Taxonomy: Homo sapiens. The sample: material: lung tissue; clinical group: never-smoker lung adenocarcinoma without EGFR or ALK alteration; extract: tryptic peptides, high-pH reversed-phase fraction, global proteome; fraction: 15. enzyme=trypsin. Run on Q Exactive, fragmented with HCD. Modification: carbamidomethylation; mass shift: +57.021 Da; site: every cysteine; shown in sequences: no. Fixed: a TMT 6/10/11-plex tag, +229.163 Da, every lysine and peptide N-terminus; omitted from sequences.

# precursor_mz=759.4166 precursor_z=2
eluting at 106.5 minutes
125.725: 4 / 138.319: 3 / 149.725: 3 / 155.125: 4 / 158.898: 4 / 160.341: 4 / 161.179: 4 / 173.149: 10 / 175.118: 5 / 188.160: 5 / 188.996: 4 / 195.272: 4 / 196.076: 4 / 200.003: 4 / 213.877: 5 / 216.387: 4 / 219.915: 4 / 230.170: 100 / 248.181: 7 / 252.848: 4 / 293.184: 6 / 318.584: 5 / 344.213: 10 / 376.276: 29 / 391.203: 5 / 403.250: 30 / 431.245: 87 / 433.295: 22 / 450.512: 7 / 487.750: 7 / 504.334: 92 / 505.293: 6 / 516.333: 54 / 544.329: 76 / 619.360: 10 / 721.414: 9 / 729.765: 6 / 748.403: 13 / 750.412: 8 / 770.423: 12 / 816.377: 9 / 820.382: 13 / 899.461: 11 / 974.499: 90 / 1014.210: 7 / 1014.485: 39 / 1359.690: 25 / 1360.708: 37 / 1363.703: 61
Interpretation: GGSIPEEDAGK - 99%
PTMs: only the fixed ones; Elemental formula: C59[13C]8H110N14[15N]2O23; Error: +3.1 ppm; Share of listed intensity explained: 71%; Protein match: Omega-amidase NIT2 (NIT2, Q9NQR4); Residues: 82-92; Organism: Homo sapiens; Observed mass: 1516.819 Da; Termini: one end was not made by the enzyme; Stretches of unproven order: G1-G2, P5-E6
Peaks accounted for: 230.170 -> whole tag; 344.213 -> b2; 376.276 -> y1; 403.250 -> a3; 431.245 -> b3; 433.295 -> y2; 487.750 -> y7++; 504.334 -> y3; 516.333 -> a4; 544.329 -> b4; 619.360 -> y4; 748.403 -> y5; 750.412 -> precursor-H2O++; 770.423 -> b6; 899.461 -> b7; 974.499 -> y7; 1014.485 -> b8